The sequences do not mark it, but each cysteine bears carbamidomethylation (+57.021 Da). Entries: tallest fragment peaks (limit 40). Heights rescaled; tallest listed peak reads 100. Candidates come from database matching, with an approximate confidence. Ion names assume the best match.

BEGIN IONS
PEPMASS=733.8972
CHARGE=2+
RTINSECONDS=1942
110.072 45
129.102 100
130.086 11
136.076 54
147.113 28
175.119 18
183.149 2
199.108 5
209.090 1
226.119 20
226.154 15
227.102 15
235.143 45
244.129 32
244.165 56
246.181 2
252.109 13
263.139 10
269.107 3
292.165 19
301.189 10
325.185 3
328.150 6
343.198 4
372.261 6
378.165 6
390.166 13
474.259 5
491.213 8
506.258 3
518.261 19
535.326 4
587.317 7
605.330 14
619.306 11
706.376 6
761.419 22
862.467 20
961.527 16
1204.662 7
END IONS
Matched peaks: [(129.10, "y_1-H2O"), (130.09, "y_1-NH3"), (136.08, "imm. Y"), (147.11, "y_1"), (199.11, "internal TP"), (226.15, "y_2-H2O"), (227.10, "internal PE"), (235.14, "a_2"), (244.13, "internal DK"), (244.17, "y_2"), (263.14, "b_2"), (292.17, "internal YK"), (328.15, "internal TPE"), (343.20, "internal VDK"), (372.26, "y_3"), (378.17, "b_3"), (390.17, "internal PEY"), (491.21, "internal TPEY"), (506.26, "b_4"), (518.26, "internal PEYK"), (535.33, "y_4"), (587.32, "b_5-H2O"), (605.33, "b_5"), (706.38, "b_6"), (761.42, "y_6"), (862.47, "y_7"), (961.53, "y_8"), (1204.66, "y_10")]
Best match: YVDKVTPEYKPK [99%]
Molecular formula: C69H107N15O20; Theoretical neutral mass: 1465.7817 Da; Precursor error: -1.2 ppm; Backbone bonds with an ion: 9 of 11; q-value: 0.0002

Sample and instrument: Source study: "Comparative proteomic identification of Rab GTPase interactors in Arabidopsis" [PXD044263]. Sample from Arabidopsis thaliana. Recorded for this sample: strain: Col-0; material: roots; treatment: naphthyl acetic acid; dose: 5 µM; time: 3 days after treatment (17 days growth); medium: 0.3x Murashige and Skoog, 1% sucrose, liquid; extract: anti-GFP co-immunoprecipitation of crosslinked microsomes. Proteins were cut into peptides with trypsin. The measurements were made on Q Exactive.